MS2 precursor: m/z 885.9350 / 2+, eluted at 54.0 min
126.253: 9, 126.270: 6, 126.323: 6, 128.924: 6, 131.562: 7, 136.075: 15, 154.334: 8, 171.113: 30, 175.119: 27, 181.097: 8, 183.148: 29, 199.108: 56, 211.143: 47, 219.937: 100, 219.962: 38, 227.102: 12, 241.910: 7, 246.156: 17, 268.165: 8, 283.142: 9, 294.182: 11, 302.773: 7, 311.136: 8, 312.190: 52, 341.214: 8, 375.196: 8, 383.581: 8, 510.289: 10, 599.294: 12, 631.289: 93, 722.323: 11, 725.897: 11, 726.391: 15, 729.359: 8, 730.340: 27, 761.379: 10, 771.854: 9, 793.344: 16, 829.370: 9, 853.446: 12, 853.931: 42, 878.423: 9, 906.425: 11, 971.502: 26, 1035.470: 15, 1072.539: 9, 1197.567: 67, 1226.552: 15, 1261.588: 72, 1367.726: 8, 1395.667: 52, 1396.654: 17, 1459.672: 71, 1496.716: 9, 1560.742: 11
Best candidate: LPTPTPEELAAM[Oxidation]EEAR
Est. probability: 0.99
Competing matches: none close
Error: +2.8 ppm
Explained intensity: 68%
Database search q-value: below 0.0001
Protein match: Tropomyosin-1, isoforms 33/34 (Tm1, P49455)
Location: 301-316
Protein's organism: Drosophila melanogaster
Precursor neutral mass: 1769.855 Da
Order not shown by the fragments: L1-P2, P4-T5, P6-E7, A11-E13
Identified fragments: {"y11^2+": 631.29, "y11": 1261.59, "y13": 1459.67, "y11-64": 1197.57, "PT internal": 199.11, "y13-64": 1395.67, "b3": 312.19, "b2": 211.14, "precursor-64^2+": 853.93, "PT-28 internal": 171.11, "a2": 183.15, "y13^2+": 730.34, "y1": 175.12, "b13": 1396.65, "y2": 246.16, "y7": 793.34, "y9": 1035.47, "PE internal": 227.10, "y14": 1560.74, "b3-18": 294.18, "y6": 722.32, "y8": 906.43, "b5": 510.29, "y14-18^2+": 771.85, "y14-64": 1496.72, "y3": 375.20, "PT-18 internal": 181.10}

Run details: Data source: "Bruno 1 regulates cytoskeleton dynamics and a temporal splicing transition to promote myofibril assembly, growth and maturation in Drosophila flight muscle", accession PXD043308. Sampled organism(s): Drosophila melanogaster. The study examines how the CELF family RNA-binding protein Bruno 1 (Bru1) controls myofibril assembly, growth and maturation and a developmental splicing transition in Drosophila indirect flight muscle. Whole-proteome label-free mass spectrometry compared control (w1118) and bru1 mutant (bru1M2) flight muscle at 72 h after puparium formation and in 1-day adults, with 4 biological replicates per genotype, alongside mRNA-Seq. Sample conditions: material: flight muscle. enzyme=trypsin. Setup: Q Exactive HF, HCD.